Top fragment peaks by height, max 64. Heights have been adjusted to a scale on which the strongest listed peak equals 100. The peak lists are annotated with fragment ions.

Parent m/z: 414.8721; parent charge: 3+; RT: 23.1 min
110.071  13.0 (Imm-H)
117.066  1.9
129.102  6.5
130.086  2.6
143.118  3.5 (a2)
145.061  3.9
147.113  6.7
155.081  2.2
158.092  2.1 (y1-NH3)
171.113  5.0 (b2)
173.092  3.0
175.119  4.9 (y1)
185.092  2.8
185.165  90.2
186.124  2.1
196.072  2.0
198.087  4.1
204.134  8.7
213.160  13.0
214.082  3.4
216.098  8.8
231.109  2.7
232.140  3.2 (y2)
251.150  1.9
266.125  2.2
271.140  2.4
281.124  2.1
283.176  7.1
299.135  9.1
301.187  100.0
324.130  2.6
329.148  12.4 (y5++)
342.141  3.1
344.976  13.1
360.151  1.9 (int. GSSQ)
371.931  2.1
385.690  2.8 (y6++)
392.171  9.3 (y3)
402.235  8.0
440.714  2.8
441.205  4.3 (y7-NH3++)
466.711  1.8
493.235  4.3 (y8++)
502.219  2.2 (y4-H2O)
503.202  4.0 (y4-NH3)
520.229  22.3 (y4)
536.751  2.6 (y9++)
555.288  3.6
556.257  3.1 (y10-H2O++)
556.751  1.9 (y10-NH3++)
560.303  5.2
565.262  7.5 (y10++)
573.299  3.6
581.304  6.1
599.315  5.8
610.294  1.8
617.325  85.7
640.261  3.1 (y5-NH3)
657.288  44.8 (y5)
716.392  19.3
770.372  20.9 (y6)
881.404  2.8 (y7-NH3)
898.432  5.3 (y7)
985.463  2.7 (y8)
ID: LGSSQLHQC[Carbamidomethyl]GR
ID confidence: confident, 99%
Other candidates: none in contention
Calculated monoisotopic mass: 1241.5935 Da
Precursor mass error: +0.8 ppm
Bonds covered: 10 of 10
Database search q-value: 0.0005
From protein: Solute carrier family 22 member 3 (Slc22a3, Q9WTW5)
Organism: Mus musculus
Residues the ladder does not order: none
Probable second peptide in the scan: LVGGTTPGK [z=2] - 147.11 is y1, 204.13 is y2, 213.16 is b2, 301.19 is y3, 402.24 is y4, 560.30 is y6, 617.33 is y7, 716.39 is y8

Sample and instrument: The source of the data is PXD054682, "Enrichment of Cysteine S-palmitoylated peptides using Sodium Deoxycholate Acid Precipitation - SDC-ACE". Organisms in this study: Acyrthosiphon pisum and Mus musculus. Sample conditions: material: tissue membrane protein fraction (pooled TMT mix of six tissues); tmt channels: kidney, heart, brain, liver, brown adipose tissue, white adipose tissue (2 replicates each), tissue mixture; extract: SDC-ACE enriched de-palmitoylated peptides; method: TMTpro labelling, high pH RP fractionation, Orbitrap Exploris 480, HCD; fraction: high pH fraction 03. enzyme=trypsin. Which fragmentation method? HCD.